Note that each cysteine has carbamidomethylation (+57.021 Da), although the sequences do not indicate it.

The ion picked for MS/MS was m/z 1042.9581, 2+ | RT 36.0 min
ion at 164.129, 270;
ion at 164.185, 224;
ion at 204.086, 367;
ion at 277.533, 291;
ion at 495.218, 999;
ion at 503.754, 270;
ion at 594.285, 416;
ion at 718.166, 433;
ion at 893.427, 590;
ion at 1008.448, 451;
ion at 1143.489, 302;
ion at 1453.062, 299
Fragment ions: 495.218 is y4 | 594.285 is y5 | 893.427 is y8 | 1008.448 is y9
Possible peptides:
1. LGSECSTDNLDGEIVCTSK, uncertain

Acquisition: Source species: Dictyostelium discoideum. The digesting enzyme was trypsin. Run on Q Exactive.